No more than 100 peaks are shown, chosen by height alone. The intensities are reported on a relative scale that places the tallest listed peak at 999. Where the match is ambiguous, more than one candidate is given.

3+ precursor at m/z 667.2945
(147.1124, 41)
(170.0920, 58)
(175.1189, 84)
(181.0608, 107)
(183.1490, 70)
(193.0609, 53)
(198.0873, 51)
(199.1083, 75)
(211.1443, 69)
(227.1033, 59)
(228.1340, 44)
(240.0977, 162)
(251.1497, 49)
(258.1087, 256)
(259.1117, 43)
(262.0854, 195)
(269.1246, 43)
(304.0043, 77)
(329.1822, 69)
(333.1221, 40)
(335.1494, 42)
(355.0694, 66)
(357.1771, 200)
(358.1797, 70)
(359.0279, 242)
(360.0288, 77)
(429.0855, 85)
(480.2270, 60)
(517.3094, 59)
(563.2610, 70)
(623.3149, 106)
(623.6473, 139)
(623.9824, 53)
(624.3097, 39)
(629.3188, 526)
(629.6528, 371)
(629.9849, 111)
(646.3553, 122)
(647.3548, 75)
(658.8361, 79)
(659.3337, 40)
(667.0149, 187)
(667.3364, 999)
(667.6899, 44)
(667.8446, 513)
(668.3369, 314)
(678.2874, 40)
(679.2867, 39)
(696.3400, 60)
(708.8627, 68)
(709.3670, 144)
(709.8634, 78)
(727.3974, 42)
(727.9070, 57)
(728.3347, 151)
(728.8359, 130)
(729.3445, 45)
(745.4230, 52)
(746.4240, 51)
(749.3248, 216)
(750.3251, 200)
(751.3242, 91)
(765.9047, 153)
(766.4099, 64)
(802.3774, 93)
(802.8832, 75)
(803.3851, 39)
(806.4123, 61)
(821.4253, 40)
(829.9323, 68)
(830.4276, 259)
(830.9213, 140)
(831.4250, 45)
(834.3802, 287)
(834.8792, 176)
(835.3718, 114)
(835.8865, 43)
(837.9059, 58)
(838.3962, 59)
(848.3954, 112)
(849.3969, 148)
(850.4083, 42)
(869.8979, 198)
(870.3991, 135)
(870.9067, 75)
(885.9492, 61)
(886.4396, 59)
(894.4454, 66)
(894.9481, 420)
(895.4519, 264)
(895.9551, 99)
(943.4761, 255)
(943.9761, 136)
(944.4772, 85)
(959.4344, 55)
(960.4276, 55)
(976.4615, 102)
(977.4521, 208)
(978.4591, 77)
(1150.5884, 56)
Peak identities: 834.38 [y13++] | 869.90 [y14++] | 262.09 [b2] | 834.88 [y13++ M+1] | 728.33 [y11++] | 870.40 [y14++ M+1] | 728.84 [y11++ M+1] | 802.38 [y13-CH4SO++] | 870.91 [y14++ M+2] | 802.88 [y13-CH4SO++ M+1] | 696.34 [y11-CH4SO++] | 198.09 [b2-CH4SO] | 269.12 [b3-CH4SO] | 147.11 [y1] | 333.12 [b3] | 803.39 [y13-CH4SO++ M+2]
First choice: NM[+15.9949]APDLRQDFNMM[+15.9949]EQK
Match probability: 0.45
Close rivals: NM[+15.9949]APDLRQDFNM[+15.9949]MEQK (confidence 0.45)
Taxon: Bos taurus
Measured neutral mass: 1998.862 Da

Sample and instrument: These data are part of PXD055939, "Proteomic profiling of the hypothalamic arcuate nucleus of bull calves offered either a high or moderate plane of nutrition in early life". Organism of origin: Bos taurus. Recorded for this sample: material: hypothalamic arcuate nucleus. Peptides were produced with trypsin as the protease. MS2 spectra: HCD, acquired on Q Exactive HF.